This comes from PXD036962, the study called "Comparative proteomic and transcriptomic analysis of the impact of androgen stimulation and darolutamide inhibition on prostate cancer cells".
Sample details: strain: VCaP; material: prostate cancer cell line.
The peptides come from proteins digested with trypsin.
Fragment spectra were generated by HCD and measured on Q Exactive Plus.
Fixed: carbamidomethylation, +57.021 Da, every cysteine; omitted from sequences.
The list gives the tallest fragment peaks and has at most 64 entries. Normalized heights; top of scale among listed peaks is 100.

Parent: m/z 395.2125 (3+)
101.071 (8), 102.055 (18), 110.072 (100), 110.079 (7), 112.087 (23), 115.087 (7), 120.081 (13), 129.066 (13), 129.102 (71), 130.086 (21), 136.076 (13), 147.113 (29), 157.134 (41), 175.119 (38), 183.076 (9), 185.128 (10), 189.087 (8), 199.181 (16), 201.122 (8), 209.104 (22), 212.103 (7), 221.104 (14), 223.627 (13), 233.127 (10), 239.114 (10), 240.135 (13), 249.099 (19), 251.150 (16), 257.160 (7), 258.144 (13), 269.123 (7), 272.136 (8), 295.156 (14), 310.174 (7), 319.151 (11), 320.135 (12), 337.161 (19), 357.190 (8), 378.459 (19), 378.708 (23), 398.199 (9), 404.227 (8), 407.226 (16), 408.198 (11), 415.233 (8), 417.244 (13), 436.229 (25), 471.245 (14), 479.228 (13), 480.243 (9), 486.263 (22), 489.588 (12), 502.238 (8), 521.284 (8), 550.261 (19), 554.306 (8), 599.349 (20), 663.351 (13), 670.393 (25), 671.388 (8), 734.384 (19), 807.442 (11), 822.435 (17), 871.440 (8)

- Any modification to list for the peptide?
  Yes, it carries oxidation on M9.

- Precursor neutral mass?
  (m/z − 1.00728) × 3 = 1182.616 Da.

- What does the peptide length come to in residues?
  Residue count: 11.

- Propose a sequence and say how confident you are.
    LAQHALAGM[+15.9949]QK [high]

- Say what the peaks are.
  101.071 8 immonium Q
102.055 18 ?
110.072 100 immonium H
110.079 7 ?
112.087 23 ?
115.087 7 ?
120.081 13 ?
129.066 13 ?
129.102 71 y1-H2O
130.086 21 y1-NH3
136.076 13 ?
147.113 29 y1
157.134 41 a2
175.119 38 ?
183.076 9 ?
185.128 10 b2
189.087 8 ?
199.181 16 ?
201.122 8 ?
209.104 22 ?
212.103 7 ?
221.104 14 ?
223.627 13 ?
233.127 10 ?
239.114 10 ?
240.135 13 ?
249.099 19 ?
251.150 16 ?
257.160 7 y2-H2O
258.144 13 y2-NH3
269.123 7 ?
272.136 8 ?
295.156 14 ?
310.174 7 ?
319.151 11 ?
320.135 12 ?
337.161 19 internal-AQH
357.190 8 ?
378.459 19 ?
378.708 23 ?
398.199 9 ?
404.227 8 y8-CH4SO++
407.226 16 ?
408.198 11 internal-AQHA
415.233 8 ?
417.244 13 ?
436.229 25 y8++
471.245 14 ?
479.228 13 y4
480.243 9 ?
486.263 22 y5-CH4SO
489.588 12 ?
502.238 8 ?
521.284 8 b5
550.261 19 y5
554.306 8 ?
599.349 20 y6-CH4SO
663.351 13 y6
670.393 25 ?
671.388 8 ?
734.384 19 y7
807.442 11 y8-CH4SO
822.435 17 ?
871.440 8 y8

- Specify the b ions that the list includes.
  b2 and b5.

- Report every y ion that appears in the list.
  y1, y4, y5, y6, y7 and y8.

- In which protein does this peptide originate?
  Brefeldin A-inhibited guanine nucleotide-exchange protein 3 (ARFGEF3, Q5TH69), residues 64 to 74.

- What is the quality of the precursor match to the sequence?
  The calculated m/z equals 395.2133; accordingly, the error equals -1.9 ppm.